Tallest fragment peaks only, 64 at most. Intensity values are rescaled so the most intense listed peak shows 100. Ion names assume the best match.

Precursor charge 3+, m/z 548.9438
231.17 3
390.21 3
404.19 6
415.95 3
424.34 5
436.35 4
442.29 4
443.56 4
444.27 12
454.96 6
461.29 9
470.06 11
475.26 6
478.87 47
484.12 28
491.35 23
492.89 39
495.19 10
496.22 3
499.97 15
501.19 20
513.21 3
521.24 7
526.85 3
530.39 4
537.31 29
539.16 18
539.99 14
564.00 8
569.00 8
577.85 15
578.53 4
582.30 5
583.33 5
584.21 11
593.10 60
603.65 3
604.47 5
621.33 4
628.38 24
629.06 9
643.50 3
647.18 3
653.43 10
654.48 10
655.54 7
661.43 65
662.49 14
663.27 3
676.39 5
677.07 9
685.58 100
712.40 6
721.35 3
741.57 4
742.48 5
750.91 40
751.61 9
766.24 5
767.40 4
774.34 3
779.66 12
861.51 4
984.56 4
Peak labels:
b4	390.21
y4	404.19
b8^2	436.35
b5-17	444.27
b5	461.29
y5	491.35
b9^2	492.89
y10^2	499.97
y14^3	501.19
b10^2	521.24
b11^2	577.85
y11^2	593.10
y6	604.47
b12^2	621.33
y12^2	628.38
b6	647.18
y7	661.43
y7+i	662.49
y13^2	685.58
b14^2	721.35
y14^2	750.91
y8	774.34
y15^2	779.66
y9	861.51
b9	984.56
Assignment: SGMNAWHSLGLSTVGK, 99%
Mods: none
Cleavages seen: 13 of 15
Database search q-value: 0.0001
Neutral mass: 1643.810 Da
Stretches of unproven order: T13-V14, G15-K16

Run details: Organisms in this study: Bathymodiolus thermophilus and Bathymodiolus azoricus. Conditions of this sample: material: gill tissue. Proteolysis: trypsin. MS2 resolution: low (0.5 m/z tolerance).